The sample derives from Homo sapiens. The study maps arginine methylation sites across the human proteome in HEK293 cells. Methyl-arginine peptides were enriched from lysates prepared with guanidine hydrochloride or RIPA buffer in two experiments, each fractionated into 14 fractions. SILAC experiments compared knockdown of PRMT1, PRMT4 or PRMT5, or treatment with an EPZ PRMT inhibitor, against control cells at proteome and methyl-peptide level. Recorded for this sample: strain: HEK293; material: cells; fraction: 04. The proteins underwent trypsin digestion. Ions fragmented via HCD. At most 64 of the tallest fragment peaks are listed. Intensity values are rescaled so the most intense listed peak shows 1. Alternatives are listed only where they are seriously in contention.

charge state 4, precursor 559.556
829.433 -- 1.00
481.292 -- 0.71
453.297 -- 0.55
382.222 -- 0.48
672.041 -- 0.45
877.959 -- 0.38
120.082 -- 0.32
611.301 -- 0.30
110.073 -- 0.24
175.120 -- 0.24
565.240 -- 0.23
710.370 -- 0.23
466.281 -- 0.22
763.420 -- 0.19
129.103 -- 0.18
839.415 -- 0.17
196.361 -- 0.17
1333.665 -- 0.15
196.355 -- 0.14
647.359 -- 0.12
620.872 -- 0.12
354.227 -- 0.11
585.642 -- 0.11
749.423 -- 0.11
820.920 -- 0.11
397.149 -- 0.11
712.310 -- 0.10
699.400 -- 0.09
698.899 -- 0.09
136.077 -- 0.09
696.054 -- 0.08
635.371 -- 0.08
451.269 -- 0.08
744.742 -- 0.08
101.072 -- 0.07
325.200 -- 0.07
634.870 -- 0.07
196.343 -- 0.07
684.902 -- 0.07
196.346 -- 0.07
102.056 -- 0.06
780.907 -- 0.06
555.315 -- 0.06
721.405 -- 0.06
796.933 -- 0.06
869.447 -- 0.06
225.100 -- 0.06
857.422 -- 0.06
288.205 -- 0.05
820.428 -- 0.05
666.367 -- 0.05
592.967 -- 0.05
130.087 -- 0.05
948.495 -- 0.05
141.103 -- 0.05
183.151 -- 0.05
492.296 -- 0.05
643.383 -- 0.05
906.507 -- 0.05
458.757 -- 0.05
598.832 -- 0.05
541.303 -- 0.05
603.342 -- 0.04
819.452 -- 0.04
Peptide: RGPAVPPARPPTAQEVC[+57.0215]YLR [99%]
Modifications: carbamidomethylation on C17 | Molecular formula: C98H159N31O27S | Theoretical neutral mass: 2234.1742 Da | Matched intensity: 60% | Cleavages seen: 12 of 19 | Source protein: RNA exonuclease 1 homolog (REXO1, Q8N1G1) | Protein positions: 678-697 | Organism: Homo sapiens | Measured neutral mass: 2234.195 Da | Residues the ladder does not order: R1-A4, A8-R9, P10-A13
Assigned peaks: Imm-Q = 101.072 | Imm-E = 102.056 | Imm-Y = 136.077 | y_1 = 175.120 | y_2 = 288.205 | int. PAR = 325.200 | a_4 = 354.227 | b_4 = 382.222 | y_3 = 451.269 | a_5 = 453.297 | b_5 = 481.292 | y_15+++ = 585.642 | y_4 = 611.301 | b_13++ = 634.870 | b_13++ iso1 = 635.371 | b_14++ = 698.899 | b_14++ iso1 = 699.400 | y_5 = 710.370 | b_15++ = 763.420 | y_13++ = 780.907 | y_14-H2O++ = 820.428 | y_14-NH3++ = 820.920 | y_14++ = 829.433 | y_6 = 839.415 | y_15-NH3++ = 869.447 | y_15++ = 877.959 | y_11 = 1333.665